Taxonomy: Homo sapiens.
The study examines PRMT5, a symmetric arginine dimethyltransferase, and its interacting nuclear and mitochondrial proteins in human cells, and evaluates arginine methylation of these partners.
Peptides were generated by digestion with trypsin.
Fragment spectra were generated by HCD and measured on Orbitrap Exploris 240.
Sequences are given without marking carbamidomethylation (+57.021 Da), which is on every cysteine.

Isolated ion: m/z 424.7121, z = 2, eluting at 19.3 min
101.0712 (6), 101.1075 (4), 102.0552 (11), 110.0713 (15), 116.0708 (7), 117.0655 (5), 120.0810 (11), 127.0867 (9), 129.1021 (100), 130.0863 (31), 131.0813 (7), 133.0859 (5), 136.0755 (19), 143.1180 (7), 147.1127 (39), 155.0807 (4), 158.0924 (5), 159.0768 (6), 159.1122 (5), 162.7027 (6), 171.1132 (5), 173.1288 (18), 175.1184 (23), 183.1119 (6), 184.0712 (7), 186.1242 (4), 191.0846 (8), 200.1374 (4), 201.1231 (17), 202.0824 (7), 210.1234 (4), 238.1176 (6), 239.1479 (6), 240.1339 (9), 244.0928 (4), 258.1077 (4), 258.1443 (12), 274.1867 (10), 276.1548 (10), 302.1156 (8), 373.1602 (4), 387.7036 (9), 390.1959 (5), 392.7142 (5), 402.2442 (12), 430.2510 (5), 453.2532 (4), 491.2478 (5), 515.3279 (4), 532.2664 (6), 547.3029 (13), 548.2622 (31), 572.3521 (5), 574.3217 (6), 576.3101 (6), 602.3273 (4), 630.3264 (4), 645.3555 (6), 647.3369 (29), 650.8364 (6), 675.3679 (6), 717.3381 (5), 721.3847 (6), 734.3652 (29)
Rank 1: [Delta:H(2)C(2)]-M[Oxidation]QASIEK - good
Calculated mass: 847.4110 Da; Error: -1.5 ppm; Matched intensity: 37%; Cleavages seen: 5 of 6; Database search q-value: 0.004; Precursor neutral mass: 847.410 Da; Order not shown by the fragments: S4-I5
Fragment ions:
immonium Q: 101.0712
immonium K: 101.1075
immonium E: 102.0552
y1-H2O: 129.1021
y1-NH3: 130.0863
y1: 147.1127
b2-CH4SO: 238.1176
y2-H2O: 258.1443
y2: 276.1548
b2: 302.1156
b3: 373.1602
prec-CH4SO++: 392.7142
y5: 547.3029
y6: 675.3679